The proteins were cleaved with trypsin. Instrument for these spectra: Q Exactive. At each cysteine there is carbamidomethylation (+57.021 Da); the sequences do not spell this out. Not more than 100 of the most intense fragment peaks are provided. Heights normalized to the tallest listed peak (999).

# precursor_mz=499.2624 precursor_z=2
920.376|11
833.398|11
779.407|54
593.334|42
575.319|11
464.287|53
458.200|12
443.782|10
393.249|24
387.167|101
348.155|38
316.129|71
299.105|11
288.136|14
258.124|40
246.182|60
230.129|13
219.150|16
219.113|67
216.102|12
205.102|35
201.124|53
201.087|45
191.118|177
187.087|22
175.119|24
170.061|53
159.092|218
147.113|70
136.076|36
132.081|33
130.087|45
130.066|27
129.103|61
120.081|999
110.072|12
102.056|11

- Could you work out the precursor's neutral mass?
  In daltons, 996.510, from (m/z − 1.00728) × 2.

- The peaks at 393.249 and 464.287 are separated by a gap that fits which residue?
  The two peaks differ by 71.038; this matches alanine (A), residue mass 71.037.

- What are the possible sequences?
  FAWEAFVK 99%

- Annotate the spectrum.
  102.056	imm. E
120.081	imm. F
129.103	y1-H2O
130.087	y1-NH3
147.113	y1
159.092	imm. W
191.118	a2
201.087	int. EA
219.113	b2
230.129	int. AW-CO
246.182	y2
258.124	int. AW
288.136	int. WE-CO
316.129	int. WE
348.155	int. EAF
387.167	int. AWE
393.249	y3
464.287	y4
575.319	y5-H2O
593.334	y5
779.407	y6
833.398	b7-H2O

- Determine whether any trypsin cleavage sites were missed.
  None present.

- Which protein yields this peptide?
  Leucine--tRNA ligase (leuS, A0AA87NR26, Treponema medium), residues 749 to 756.

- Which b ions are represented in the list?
  b2.

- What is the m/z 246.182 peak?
  You are looking at y2 at m/z 246.182, which corresponds to the last 2 residues (VK), charge 1+.